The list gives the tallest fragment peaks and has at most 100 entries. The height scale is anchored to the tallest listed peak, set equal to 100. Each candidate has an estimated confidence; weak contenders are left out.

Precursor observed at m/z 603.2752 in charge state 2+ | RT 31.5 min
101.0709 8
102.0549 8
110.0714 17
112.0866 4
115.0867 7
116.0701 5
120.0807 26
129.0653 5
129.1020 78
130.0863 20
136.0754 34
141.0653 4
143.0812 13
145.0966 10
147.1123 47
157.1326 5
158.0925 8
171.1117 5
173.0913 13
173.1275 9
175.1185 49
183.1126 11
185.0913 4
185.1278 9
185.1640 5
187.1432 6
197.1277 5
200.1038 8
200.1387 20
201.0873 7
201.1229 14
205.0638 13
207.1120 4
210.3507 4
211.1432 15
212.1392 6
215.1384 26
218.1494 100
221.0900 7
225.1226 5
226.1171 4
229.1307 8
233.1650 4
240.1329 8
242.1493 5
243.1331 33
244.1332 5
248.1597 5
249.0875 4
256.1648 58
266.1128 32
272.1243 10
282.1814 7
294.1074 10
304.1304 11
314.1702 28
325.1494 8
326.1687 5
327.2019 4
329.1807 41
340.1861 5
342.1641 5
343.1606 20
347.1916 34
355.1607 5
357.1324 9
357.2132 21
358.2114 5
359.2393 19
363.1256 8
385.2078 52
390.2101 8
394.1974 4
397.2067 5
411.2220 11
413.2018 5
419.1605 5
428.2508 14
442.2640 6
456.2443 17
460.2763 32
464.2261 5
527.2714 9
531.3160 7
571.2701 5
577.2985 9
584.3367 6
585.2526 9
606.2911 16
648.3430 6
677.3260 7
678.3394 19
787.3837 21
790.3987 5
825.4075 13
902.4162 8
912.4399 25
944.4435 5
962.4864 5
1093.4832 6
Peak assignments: {"110.0714": "Imm-H", "129.1020": "y1-H2O", "130.0863": "y1-NH3", "136.0754": "Imm-Y", "141.0653": "b2-CH4SO", "147.1123": "y1", "205.0638": "b2", "240.1329": "b3-CH4SO", "304.1304": "b3", "355.1607": "b4-CH4SO", "390.2101": "y3", "394.1974": "y6^2+", "419.1605": "b4", "527.2714": "y4", "571.2701": "prec-CH4SO^2+", "787.3837": "y6", "902.4162": "y7"}
ID: M(+15.99)GVDPYHGWK (very likely)
Modifications: oxidation on M1; Chemical formula: C55H76N14O15S; Calculated mass: 1204.5335 Da; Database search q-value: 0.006; Stretches of unproven order: M1-G2, P5-Y6, G8-W9

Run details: Digest: trypsin. MS/MS acquired on Q Exactive HF.